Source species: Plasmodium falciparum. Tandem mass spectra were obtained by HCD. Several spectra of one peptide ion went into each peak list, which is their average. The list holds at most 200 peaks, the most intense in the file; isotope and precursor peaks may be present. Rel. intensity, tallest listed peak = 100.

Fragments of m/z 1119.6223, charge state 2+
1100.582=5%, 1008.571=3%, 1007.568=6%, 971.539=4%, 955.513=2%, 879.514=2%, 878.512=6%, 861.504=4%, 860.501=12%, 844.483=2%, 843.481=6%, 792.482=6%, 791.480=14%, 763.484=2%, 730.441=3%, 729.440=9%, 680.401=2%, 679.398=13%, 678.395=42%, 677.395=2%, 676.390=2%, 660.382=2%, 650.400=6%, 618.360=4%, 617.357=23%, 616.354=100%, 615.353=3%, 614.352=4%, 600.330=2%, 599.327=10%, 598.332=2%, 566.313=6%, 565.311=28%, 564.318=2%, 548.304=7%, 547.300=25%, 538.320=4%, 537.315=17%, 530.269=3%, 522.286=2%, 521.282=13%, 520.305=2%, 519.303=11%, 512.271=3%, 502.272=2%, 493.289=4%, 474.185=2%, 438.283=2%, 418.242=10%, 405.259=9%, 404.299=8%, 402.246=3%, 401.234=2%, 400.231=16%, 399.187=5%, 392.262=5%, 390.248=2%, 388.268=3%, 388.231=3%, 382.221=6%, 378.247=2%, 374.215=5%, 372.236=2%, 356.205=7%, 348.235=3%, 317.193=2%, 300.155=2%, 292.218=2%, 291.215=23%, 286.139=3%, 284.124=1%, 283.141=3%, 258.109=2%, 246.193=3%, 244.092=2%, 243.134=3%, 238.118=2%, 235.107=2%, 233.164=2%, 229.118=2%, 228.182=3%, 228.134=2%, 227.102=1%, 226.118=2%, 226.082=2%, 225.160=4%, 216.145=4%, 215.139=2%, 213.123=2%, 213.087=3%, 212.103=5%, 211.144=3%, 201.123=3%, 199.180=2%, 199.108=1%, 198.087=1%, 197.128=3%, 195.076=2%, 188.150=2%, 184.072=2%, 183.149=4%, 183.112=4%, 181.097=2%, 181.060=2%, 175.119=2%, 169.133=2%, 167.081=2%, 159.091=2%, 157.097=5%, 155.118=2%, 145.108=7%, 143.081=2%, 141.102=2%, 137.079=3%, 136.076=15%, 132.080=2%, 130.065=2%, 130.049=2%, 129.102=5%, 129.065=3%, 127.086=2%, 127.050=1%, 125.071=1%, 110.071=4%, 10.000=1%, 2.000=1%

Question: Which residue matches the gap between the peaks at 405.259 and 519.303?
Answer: The gap comes to 114.044. The residue that fits is asparagine (N), residue mass 114.043.

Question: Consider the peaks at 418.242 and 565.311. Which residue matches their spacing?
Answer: The step is 147.069; phenylalanine (F) has residue mass 147.068 and matches it.

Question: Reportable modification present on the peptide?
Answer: Yes. Modification(s): an iTRAQ 4-plex tag on the N-terminus and an iTRAQ 4-plex tag on K17.

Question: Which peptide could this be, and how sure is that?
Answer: [+144.1021]-ATTFLLSFLEQNLPNNK[+144.1021]
Confidence: confident, 99%
Runners-up: nothing close

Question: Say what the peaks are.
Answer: 145.11 (whole tag) | 183.11 (internal LS-H2O) | 183.15 (internal LP-CO) | 188.15 (a1+) | 201.12 (internal LS) | 211.14 (internal LP) | 212.10 (internal PN) | 215.14 (internal LE-CO) | 216.15 (b1+) | 228.13 (internal NL) | 235.11 (internal SF) | 243.13 (internal LE) | 258.11 (internal EQ) | 291.22 (y1+) | 292.22 (y1+ 13C) | 317.19 (b2+) | 388.23 (y2-NH3+) | 390.25 (a3+) | 400.23 (b3-H2O+) | 401.23 (b3-H2O+ 13C) | 405.26 (y2+) | 418.24 (b3+) | 502.27 (y3-NH3+) | 519.30 (y3+) | 520.31 (y3+ 13C) | 537.32 (a4+) | 538.32 (a4+ 13C) | 547.30 (b4-H2O+) | 548.30 (b4-H2O+ 13C) | 565.31 (b4+) | 566.31 (b4+ 13C) | 598.33 (y9-H2O++) | 599.33 (y4-NH3+) | 600.33 (y4-NH3+ 13C) | 616.35 (y4+) | 617.36 (y4+ 13C) | 618.36 (y4+ 13C2) | 650.40 (a5+) | 660.38 (b5-H2O+) | 678.40 (b5+) | 679.40 (b5+ 13C) | 680.40 (b5+ 13C2) | 729.44 (y5+) | 730.44 (y5+ 13C) | 763.48 (a6+) | 791.48 (b6+) | 792.48 (b6+ 13C) | 843.48 (y6+) | 844.48 (y6+ 13C) | 860.50 (b7-H2O+) | 861.50 (b7-H2O+ 13C) | 878.51 (b7+) | 879.51 (b7+ 13C) | 971.54 (y7+) | 1007.57 (b8-H2O+) | 1008.57 (b8-H2O+ 13C) | 1100.58 (y8+)

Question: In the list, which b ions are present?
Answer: b1, b2, b3, b4, b5, b6 and b7.

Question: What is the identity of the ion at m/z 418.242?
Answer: That peak, m/z 418.242, is b3+: the first 3 residues (ATT), charge 1+.

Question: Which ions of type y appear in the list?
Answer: y1, y2, y3, y4, y5, y6, y7 and y8.